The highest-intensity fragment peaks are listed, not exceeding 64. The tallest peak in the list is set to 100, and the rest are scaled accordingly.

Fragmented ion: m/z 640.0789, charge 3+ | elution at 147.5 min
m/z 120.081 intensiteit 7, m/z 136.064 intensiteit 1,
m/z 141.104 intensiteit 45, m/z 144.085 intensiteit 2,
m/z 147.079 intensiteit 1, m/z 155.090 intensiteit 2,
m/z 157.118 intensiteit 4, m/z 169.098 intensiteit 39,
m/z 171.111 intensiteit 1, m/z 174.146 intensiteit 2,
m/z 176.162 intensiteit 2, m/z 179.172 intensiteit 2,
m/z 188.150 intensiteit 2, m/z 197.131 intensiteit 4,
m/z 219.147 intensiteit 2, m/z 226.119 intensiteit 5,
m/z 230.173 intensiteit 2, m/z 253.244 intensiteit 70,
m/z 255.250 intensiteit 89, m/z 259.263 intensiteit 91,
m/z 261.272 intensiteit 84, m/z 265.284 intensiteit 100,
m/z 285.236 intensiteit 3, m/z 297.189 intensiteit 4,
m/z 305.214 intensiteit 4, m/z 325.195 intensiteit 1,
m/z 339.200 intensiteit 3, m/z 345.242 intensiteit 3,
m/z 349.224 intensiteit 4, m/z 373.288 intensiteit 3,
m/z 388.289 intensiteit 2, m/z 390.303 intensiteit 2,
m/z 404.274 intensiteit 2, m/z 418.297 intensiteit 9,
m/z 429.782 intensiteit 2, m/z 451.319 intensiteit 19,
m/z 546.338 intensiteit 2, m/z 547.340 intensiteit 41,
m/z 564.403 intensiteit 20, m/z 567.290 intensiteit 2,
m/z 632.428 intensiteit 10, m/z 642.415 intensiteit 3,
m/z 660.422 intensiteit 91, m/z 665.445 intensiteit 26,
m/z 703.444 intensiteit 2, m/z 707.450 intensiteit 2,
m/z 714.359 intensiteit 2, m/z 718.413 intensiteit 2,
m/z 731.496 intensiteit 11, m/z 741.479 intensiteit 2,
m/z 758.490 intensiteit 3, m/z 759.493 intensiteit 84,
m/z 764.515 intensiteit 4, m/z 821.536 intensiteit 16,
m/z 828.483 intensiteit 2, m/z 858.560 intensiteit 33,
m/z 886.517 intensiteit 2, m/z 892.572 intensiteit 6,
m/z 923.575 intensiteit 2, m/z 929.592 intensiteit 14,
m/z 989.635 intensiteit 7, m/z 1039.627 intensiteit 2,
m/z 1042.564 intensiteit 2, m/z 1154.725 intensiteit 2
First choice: [+304.2071]-IELVVAPAGVTLK[+304.2071] (secure, 99%)
Chemical formula: C77[13C]14H158N16[15N]4O23
Calculated monoisotopic mass: 1917.2160 Da
Order not shown by the fragments: none
Ion assignments: y1 at 451.319, y2 at 564.403, y3 at 665.445, y4 at 764.515, y5 at 821.536, y6 at 892.572, y7 at 989.635, b1 at 418.297, b2 at 547.340, b3 at 660.422, b4 at 759.493, b5 at 858.560, b6 at 929.592, b9 at 1154.725, b3-H2O at 642.415, b4-H2O at 741.479, a1 at 390.303, a3 at 632.428, a4 at 731.496, PAG internal at 226.119, VAPA internal at 339.200, intact tag at 305.214

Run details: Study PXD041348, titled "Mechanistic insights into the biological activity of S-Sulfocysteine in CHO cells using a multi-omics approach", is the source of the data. The sample was sourced from Cricetulus griseus. The sample was digested using trypsin. What were the spectra measured on? timsTOF Pro.